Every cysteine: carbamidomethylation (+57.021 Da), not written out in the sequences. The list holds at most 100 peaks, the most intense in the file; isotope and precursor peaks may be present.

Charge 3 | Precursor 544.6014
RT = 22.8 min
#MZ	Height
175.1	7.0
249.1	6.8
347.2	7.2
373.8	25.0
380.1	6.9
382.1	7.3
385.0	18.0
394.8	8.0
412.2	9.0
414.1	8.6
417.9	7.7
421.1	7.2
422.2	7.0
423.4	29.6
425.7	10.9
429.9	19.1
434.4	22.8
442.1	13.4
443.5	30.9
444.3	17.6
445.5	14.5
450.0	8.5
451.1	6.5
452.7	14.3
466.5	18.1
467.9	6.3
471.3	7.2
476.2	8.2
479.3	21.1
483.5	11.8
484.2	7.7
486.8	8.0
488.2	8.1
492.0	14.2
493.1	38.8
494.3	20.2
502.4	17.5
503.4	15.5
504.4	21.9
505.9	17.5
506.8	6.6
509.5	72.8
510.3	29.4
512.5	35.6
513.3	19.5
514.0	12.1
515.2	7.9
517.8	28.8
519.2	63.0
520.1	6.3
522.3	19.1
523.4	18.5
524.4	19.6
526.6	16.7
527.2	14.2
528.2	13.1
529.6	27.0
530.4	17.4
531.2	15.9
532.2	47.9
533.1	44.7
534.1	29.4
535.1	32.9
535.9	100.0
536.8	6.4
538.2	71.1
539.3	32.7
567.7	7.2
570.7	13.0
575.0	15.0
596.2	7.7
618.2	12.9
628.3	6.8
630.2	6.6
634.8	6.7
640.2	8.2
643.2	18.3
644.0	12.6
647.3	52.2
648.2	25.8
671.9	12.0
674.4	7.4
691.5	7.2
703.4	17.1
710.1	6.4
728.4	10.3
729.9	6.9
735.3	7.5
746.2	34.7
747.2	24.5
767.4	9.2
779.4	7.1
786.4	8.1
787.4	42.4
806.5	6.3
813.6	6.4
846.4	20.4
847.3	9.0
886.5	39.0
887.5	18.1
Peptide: VDKDN[+0.9840]TIVVDGQGDR (fairly confident)
Calculated monoisotopic mass: 1630.7798 Da
Precursor mass error: +1.5 ppm
Explained intensity: 24%
Bond coverage: 8 of 14
Neutral mass: 1630.782 Da
Order not shown by the fragments: V1-T6, G11-Q12
Interpreted peaks:
y1 175.1
y3 347.2
y7++ 373.8
y8++ 423.4
b8++ 443.5
b9++ 493.1
y5 532.2
y6-NH3 630.2
b12++ 643.2
y6 647.3
y6 M+1 648.2
b13++ 671.9
b6 674.4
y7 746.2
b7 787.4
b8 886.5
b8 M+1 887.5

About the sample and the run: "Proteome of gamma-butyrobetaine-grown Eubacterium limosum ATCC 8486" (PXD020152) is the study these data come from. The sample was prepared from Eubacterium limosum. The sample: strain: ATCC 8486; genome: CP019962.1; material: cells; treatment: gamma-butyrobetaine as growth substrate; dose: 50 mM; medium: defined anaerobic low salt medium. The enzyme used for digestion was trypsin. MS/MS acquired on Orbitrap Fusion. MS2 resolution: low (0.5 m/z tolerance).